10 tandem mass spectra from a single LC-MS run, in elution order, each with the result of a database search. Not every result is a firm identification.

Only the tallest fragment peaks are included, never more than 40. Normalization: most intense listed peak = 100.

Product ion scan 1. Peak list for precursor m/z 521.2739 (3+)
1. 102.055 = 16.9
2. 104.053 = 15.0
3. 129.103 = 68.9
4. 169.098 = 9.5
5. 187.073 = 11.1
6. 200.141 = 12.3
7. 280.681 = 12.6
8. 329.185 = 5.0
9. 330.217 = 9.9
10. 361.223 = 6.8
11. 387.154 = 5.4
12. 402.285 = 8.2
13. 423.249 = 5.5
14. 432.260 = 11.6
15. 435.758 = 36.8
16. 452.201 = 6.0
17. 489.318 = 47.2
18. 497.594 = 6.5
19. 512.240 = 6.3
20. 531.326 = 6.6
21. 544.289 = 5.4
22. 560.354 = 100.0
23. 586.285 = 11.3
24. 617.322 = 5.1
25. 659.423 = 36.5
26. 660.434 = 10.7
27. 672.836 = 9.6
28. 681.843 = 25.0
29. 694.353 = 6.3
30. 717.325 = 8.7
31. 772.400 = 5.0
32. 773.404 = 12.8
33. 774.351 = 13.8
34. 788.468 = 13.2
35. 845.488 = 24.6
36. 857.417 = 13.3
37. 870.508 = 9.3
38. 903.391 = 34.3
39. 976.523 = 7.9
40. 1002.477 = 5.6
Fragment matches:
402.285  y(3)+ +VRK
489.318  y(4)+ +S
560.354  y(5)+ +A
280.681  y(5)++
659.423  y(6)+ +V
330.217  y(6)++
788.468  y(7)+ +E
845.488  y(8)+ +G
423.249  y(8)++
976.523  y(9)+ +M
617.322  y(11)++ +EQ
681.843  y(12)++ +E
497.594  y(13)+++ +K
200.141  b(2)+ +AK
329.185  b(3)+ +E
586.285  b(5)+ +EQ
717.325  b(6)+ +M
774.351  b(7)+ +G
903.391  b(8)+ +E
452.201  b(8)++
129.103  y(1)-H2O+
544.289  y(10)-NH3++
672.836  y(12)-H2O++
187.073  internal-GE
387.154  internal-EEQ
102.055  imm E
104.053  imm M
Leading candidate: AKEEQMGEVASVRK
How sure: 0.99
Formula: C64H112N20O23S
Theoretical neutral mass: 1560.7930 Da
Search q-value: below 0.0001
Organism: Acididesulfobacillus acetoxydans

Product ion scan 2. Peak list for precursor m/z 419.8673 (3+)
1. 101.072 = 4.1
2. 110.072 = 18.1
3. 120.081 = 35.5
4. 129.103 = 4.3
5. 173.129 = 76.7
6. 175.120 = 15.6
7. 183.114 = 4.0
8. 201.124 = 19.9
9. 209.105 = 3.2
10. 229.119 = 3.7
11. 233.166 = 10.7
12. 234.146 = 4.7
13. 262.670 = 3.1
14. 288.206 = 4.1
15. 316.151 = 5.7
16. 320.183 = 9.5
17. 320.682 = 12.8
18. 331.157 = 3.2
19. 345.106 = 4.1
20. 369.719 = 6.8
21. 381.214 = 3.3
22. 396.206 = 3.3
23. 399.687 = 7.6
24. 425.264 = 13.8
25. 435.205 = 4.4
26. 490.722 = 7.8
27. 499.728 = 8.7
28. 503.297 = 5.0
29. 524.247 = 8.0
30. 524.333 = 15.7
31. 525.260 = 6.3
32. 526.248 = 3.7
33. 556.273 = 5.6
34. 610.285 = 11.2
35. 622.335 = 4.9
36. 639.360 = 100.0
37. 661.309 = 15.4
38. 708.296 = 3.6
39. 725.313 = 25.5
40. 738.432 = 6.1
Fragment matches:
175.120  y(1)+ +R
526.248  y(4)+ +GMY
110.072  imm H
Leading candidate: THEHNLGMYR
How sure: 0.60
Lower-ranked matches: something else - 0.40
Looks chimeric with: TVDVHIR, charge 2, m/z 420.24; its peaks: b(2)+ 201.124, b(3)+ 316.151, y(3)+ 425.264, y(4)+ 524.333, y(5)+ 639.360

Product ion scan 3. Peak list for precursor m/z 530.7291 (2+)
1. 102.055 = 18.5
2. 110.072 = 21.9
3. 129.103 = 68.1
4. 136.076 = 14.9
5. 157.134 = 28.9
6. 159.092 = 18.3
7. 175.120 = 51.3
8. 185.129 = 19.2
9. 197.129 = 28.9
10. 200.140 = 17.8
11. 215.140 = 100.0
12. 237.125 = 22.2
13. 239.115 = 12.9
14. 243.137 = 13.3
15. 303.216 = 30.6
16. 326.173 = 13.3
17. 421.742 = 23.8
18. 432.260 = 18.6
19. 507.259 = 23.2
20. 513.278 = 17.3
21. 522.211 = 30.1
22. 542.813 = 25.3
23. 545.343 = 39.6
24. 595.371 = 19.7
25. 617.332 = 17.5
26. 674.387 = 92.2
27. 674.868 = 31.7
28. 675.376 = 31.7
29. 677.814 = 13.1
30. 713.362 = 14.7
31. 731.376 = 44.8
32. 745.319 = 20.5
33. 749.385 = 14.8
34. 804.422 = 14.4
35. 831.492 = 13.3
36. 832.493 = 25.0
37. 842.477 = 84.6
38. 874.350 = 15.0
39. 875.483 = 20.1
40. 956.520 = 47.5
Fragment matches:
175.120  y(1)+ +R
745.319  y(6)+
874.350  y(7)+ +E
522.211  p-NH3++
102.055  imm E
110.072  imm H
159.092  imm W
Leading candidate: WEMMHNGR
How sure: 0.90
Formula: C44H65N15O12S2
Theoretical neutral mass: 1059.4379 Da
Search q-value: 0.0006
Organism: Acididesulfobacillus acetoxydans
Looks chimeric with: EITYKNPAELEKR, charge 3, m/z 530.96; its peaks: y(2)+ 303.216, y(3)+ 432.260, y(4)+ 545.343, y(5)+ 674.387, b(6)+ 749.385, y(7)+ 842.477, y(8)+ 956.520

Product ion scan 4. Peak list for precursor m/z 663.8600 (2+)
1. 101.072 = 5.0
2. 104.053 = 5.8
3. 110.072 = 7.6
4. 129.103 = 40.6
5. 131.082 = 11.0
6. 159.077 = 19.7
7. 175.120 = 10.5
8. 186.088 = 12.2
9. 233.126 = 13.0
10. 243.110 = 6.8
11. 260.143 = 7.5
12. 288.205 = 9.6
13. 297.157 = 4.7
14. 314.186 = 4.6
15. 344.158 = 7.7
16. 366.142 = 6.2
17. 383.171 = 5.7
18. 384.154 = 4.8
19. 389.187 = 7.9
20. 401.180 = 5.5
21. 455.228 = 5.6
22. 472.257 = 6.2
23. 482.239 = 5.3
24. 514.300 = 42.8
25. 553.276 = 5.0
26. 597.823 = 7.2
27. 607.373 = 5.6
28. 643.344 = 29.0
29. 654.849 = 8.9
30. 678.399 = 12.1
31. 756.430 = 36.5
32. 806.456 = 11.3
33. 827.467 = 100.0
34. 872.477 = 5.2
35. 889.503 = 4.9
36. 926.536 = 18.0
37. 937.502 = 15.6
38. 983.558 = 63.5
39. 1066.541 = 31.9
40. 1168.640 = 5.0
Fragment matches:
175.120  y(1)+ +R
288.205  y(2)+ +L
514.300  y(4)+ +PE
643.344  y(5)+ +E
756.430  y(6)+ +L
827.467  y(7)+ +A
926.536  y(8)+ +V
983.558  y(9)+ +G
1168.640  y(11)+ +GQ
159.077  b(2)+ +SA
344.158  b(4)+ +GQ
401.180  b(5)+ +G
383.171  b(5)-H2O+
384.154  b(5)-NH3+
482.239  b(6)-H2O+
553.276  b(7)-H2O+
131.082  a(2)+
654.849  p-H2O++
186.088  internal-GQ
243.110  internal-GQG
101.072  imm Q
Leading candidate: SAGQGVALEPELR
How sure: 0.99
Formula: C56H95N17O20
Theoretical neutral mass: 1325.6939 Da
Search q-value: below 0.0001
Organism: Acididesulfobacillus acetoxydans
Looks chimeric with: MKEMQAYIGVR, charge 2, m/z 663.34; its peaks: b(2)+ 260.143, b(3)+ 389.187, y(6)+ 678.399, y(7)+ 806.456, y(8)+ 937.502, y(9)+ 1066.541

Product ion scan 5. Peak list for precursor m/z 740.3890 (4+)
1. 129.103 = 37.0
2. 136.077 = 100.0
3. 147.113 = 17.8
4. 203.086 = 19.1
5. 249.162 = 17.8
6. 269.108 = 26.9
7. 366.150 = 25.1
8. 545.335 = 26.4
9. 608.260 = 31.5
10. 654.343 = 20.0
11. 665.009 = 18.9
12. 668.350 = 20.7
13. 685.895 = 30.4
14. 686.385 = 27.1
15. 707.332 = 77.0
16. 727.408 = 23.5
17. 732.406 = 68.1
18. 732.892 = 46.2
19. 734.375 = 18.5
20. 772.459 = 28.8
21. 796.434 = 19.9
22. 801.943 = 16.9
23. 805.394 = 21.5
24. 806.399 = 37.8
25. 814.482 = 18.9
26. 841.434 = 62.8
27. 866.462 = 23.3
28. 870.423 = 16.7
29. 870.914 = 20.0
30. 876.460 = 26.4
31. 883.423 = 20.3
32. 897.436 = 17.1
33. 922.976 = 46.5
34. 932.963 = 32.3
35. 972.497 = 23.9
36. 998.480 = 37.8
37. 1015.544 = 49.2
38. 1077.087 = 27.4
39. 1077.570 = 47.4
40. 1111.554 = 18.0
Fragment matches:
147.113  y(1)+ +K
545.335  y(5)+
772.459  y(7)+ +NL
1015.544  y(9)+ +NE
269.108  b(2)+ +MH
608.260  b(7)+
707.332  b(8)+ +V
806.399  b(9)+ +V
841.434  b(17)++
972.497  b(19)++ +YV
129.103  y(1)-H2O+
136.077  imm Y
Leading candidate: MHGGGPAVVPGRPIPEEYVNENLGLVEK
How sure: 0.90
Formula: C131H208N36O40S
Theoretical neutral mass: 2957.5069 Da
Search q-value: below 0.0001
Organism: Acididesulfobacillus acetoxydans

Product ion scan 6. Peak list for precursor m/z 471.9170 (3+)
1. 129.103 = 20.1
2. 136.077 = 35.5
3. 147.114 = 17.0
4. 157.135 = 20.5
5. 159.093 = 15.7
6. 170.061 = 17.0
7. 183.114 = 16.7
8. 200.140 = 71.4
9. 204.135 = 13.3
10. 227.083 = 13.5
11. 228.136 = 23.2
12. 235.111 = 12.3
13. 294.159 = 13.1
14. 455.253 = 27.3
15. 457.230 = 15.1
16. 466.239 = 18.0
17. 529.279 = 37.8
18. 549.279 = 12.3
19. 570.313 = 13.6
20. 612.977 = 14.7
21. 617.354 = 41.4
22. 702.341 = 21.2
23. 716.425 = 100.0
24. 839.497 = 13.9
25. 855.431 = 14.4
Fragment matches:
147.114  y(1)+ +K
204.135  y(2)+ +G
529.279  y(9)++
455.253  b(7)++
129.103  y(1)-H2O+
466.239  p-NH3+++
159.093  imm W
Leading candidate: WGLPIWRGEDGK
How sure: 0.90
Formula: C66H96N18O17
Theoretical neutral mass: 1412.7201 Da
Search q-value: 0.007
Organism: Acididesulfobacillus acetoxydans

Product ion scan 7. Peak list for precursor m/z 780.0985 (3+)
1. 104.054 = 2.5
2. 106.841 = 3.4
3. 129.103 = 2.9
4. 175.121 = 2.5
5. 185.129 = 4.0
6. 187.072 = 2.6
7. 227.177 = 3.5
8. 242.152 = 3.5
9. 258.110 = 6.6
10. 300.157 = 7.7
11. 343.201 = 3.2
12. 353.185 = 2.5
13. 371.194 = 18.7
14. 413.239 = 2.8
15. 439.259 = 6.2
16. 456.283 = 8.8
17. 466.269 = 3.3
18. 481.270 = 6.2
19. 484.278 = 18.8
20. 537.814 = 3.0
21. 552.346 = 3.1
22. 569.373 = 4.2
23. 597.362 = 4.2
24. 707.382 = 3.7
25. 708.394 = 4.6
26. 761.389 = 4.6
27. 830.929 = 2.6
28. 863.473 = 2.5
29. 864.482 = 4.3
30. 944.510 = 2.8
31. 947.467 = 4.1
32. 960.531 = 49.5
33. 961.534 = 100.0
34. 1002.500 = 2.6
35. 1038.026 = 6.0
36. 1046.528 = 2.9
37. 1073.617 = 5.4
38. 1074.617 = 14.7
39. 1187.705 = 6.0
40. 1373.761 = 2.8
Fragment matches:
761.389  y(7)+
947.467  y(9)+ +DA
1046.528  y(10)+ +V
242.152  b(2)+ +IQ
129.103  y(1)-H2O+
104.054  imm M
Leading candidate: IQNQLRIPVVMVDAPLTGMDK
How sure: 0.60
Lower-ranked matches: something else - 0.40
Looks chimeric with: IAGELLPGVFQVSAR, charge 2, m/z 778.95; its peaks: y(1)+ 175.121, b(2)+ 185.129, b(4)+ 371.194, b(5)+ 484.278, b(6)+ 597.362, y(6)+ 707.382, y(8)+ 863.473, y(9)+ 960.531, y(10)+ 1073.617

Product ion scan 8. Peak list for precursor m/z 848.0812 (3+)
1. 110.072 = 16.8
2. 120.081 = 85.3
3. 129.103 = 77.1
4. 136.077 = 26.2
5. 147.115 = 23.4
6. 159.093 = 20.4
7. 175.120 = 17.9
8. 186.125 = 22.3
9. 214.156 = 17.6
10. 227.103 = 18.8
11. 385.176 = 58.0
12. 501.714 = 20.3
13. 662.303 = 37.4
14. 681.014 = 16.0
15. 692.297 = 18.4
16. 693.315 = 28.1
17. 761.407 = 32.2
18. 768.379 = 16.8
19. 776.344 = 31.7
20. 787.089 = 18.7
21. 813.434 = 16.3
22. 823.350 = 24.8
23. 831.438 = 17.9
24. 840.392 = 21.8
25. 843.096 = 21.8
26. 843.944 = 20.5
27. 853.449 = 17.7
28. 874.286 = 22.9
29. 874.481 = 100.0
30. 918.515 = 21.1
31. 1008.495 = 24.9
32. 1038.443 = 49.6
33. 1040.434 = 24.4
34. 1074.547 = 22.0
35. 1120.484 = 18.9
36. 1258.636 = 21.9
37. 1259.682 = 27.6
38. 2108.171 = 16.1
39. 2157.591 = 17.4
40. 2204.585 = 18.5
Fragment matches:
147.115  y(1)+ +K
692.297  y(6)+
823.350  y(7)+ +M
1038.443  y(9)+ +NT
761.407  b(6)+
874.481  b(7)+ +I
1258.636  b(11)+
129.103  y(1)-H2O+
1120.484  y(10)-NH3+
385.176  internal-PTAD
120.081  imm F
159.093  imm W
Leading candidate: KLDFAWIPTADFVNTMNDANMK
How sure: 0.90
Formula: C114H172N28O34S2
Theoretical neutral mass: 2541.2032 Da
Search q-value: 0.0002
Organism: Acididesulfobacillus acetoxydans

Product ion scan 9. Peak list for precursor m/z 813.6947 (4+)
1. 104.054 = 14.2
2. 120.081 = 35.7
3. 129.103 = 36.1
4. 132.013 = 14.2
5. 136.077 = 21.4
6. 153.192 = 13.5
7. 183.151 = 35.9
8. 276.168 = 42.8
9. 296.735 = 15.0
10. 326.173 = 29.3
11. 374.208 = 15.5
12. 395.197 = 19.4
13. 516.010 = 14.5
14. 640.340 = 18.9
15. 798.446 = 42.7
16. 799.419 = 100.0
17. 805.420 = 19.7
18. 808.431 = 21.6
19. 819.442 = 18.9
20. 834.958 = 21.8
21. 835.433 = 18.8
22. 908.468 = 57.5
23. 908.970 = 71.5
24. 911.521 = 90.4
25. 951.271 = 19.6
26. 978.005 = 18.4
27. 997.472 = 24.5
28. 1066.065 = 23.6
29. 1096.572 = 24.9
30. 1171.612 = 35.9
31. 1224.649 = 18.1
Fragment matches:
276.168  y(2)+ +TR
997.472  y(8)+
1224.649  y(10)+ +KV
799.419  y(13)++ +PIY
908.468  y(15)++ +FA
1066.065  y(18)++ +DSI
798.446  b(8)+
911.521  b(9)+ +I
819.442  b(16)-NH3++
326.173  internal-PID
374.208  internal-PIY
120.081  imm F
136.077  imm Y
908.970  y(15)++ iso1
Leading candidate: KADDVIGVIPIDSIFAPIYKVNYTVEDTR
How sure: 0.60
Lower-ranked matches: something else - 0.40

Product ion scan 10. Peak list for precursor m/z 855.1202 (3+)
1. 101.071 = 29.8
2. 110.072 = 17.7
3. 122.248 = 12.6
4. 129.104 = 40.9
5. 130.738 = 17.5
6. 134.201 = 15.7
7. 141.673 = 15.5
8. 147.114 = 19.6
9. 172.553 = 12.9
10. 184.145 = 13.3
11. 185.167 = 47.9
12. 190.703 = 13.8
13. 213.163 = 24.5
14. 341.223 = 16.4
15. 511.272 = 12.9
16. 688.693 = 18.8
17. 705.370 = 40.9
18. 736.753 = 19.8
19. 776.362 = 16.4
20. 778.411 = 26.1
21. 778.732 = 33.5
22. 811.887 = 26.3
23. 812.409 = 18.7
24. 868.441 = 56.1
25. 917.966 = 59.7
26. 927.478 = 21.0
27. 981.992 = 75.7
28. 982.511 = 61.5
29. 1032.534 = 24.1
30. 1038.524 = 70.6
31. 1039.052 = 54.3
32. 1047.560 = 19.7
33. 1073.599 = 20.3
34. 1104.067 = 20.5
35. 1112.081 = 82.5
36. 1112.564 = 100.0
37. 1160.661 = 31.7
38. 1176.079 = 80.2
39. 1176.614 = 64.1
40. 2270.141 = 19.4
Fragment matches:
705.370  y(7)+
776.362  y(14)++
811.887  y(15)++ +A
868.441  y(16)++ +L
917.966  y(17)++ +V
981.992  y(18)++ +Q
1038.524  y(19)++ +L
1112.081  y(20)++ +F
213.163  b(2)+ +VL
341.223  b(3)+ +Q
185.167  a(2)+
101.071  imm Q
Leading candidate: VLQFLQVLAERMESVDARGEVSS
How sure: 0.90
Formula: C110H183N31O37S
Theoretical neutral mass: 2562.3112 Da
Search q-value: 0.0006
Organism: Acididesulfobacillus acetoxydans

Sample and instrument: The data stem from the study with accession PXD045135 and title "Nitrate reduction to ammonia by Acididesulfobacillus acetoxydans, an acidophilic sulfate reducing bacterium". The sample was prepared from Acididesulfobacillus acetoxydans. Conditions of this sample: strain: DSM 29876; material: cells; medium: anoxic basal medium with glycerol and yeast extract; time: mid-exponential phase; treatment: nitrate as electron acceptor (20 mM nitrate). The enzyme used for digestion was trypsin. Run on Orbitrap Exploris 480, fragmented with HCD.